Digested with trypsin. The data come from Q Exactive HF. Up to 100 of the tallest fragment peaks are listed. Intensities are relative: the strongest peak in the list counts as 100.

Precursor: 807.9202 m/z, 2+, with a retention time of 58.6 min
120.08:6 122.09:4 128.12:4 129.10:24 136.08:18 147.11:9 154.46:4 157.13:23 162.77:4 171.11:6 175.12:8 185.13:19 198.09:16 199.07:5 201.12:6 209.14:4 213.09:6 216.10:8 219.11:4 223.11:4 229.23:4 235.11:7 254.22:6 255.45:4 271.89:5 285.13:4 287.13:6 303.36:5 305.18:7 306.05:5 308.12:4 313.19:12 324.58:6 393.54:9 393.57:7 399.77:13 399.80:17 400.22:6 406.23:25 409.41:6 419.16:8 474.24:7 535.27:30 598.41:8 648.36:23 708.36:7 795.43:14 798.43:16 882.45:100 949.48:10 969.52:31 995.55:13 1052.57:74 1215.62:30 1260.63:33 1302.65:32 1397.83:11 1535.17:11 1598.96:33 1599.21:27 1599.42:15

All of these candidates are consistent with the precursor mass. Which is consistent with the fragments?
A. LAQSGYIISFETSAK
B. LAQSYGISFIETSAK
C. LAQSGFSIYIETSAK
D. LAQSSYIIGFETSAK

Choice B, LAQSYGISFIETSAK. Compare the matched b and y ions: 11 for A, 14 for B, 10 for C and 9 for D.

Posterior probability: 99%
Marked peaks:
120.08,immonium F
129.10,y1-H2O
136.08,immonium Y
147.11,y1
157.13,a2
171.11,int. GI
185.13,b2
198.09,int. QS-H2O
201.12,y2-NH3
216.10,int. QS
235.11,int. SF
287.13,int. AQS
305.18,y3
308.12,int. SYG
313.19,b3
400.22,b4
406.23,y4
535.27,y5
648.36,y6
795.43,y7
882.45,y8
949.48,b9-H2O
995.55,y9
1052.57,y10
1215.62,y11
1302.65,y12